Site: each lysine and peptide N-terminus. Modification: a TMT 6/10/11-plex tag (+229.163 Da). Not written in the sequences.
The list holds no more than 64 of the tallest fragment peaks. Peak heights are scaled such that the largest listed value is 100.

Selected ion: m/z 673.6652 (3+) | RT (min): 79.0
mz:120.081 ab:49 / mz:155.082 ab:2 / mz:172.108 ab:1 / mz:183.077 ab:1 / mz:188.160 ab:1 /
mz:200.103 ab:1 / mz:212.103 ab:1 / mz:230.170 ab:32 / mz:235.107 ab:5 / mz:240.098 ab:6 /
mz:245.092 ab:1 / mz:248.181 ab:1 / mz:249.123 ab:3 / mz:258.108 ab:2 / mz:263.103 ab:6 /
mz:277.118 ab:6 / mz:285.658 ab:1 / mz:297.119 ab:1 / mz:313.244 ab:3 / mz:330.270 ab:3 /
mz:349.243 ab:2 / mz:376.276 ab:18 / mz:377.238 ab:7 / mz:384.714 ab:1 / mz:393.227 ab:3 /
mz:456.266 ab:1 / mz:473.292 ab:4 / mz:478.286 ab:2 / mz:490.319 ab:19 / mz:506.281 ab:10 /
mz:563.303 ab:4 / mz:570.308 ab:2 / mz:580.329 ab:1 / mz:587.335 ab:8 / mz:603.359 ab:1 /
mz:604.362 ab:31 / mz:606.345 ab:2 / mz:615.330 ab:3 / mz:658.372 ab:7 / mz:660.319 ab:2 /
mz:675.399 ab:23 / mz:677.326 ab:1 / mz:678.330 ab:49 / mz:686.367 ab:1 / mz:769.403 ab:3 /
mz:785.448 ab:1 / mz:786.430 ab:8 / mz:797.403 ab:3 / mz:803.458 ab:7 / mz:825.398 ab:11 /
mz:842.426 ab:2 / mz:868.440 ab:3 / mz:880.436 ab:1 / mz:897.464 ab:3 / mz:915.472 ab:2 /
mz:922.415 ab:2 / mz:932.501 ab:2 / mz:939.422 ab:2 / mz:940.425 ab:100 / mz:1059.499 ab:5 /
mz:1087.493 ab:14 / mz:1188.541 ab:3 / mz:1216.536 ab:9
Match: FEGDFDFEQANNK
Assignment confidence: very strong
Modifications: only the fixed ones | Elemental formula: C85[13C]8H133N19[15N]2O29 | Monoisotopic mass: 2017.9787 Da | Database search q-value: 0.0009 | From protein: Trailer hitch, isoform H (tral, M9PF20) | Taxon: Drosophila melanogaster | Measured neutral mass: 2017.974 Da | Residues whose order the peaks leave open: none
Annotated peaks: b6 940.425 | imm. F 120.081 | b4 678.330 | whole tag 230.170 | y3 604.362 | y4 675.399 | y2 490.319 | y1 376.276 | b7 1087.493 | b5 825.398 | b2 506.281 | b8 1216.536 | y5-NH3 786.430 | y3-NH3 587.335 | y5 803.458 | b1 377.238 | y4-NH3 658.372 | int(DF) 263.103 | int(EQ-H2O) 240.098 | int(FE) 277.118 | int(DF-CO) 235.107 | a7 1059.499 | b3 563.303 | y2-NH3 473.292 | a8 1188.541 | int(FE-CO) 249.123 | a5 797.403 | a1 349.243 | b6-H2O 922.415 | y6 932.501 | a2 478.286 | b4-H2O 660.319 | int(EQ) 258.108 | y6-NH3 915.472 | int(QA-CO) 172.108 | int(QA) 200.103

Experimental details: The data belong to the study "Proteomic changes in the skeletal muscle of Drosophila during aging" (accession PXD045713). The material is from Drosophila melanogaster. The sample: run type: fraction series; strain: w1118; material: thorax (skeletal muscle), male; mixed conditions: age 1 week and 8 weeks; fraction: 9. Proteolysis was carried out with trypsin. Instrument: Orbitrap Fusion, HCD.